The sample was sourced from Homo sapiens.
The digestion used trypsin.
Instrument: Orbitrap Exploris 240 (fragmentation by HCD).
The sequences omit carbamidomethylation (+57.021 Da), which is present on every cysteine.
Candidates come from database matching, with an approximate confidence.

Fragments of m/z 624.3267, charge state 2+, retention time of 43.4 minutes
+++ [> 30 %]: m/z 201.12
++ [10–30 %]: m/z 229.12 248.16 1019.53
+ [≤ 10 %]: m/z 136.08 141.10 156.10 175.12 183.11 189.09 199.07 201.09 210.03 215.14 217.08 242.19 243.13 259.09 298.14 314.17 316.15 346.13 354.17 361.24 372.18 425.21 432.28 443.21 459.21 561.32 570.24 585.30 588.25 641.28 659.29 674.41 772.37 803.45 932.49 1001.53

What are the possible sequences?
DLSEELEALKT (confidence 0.90)

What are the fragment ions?
y2+ (248.16), y3+ (361.24), y4+ (432.28), y5+ (561.32), y6+ (674.41), y7+ (803.45), y8+ (932.49), y9+ (1019.53), b2+ (229.12), b3+ (316.15), b3-H2O+ (298.14), a2+ (201.12), int(SE-CO) (189.09), int(SE-H2O) (199.07), int(EA) (201.09), int(EL-CO) (215.14), int(SE) (217.08), int(LK) (242.19), int(EL) (243.13), int(EE) (259.09), int(LEA) (314.17), int(SEE) (346.13), int(EEL-H2O) (354.17), int(EEL) (372.18), int(ELEA) (443.21), int(LSEE) (459.21)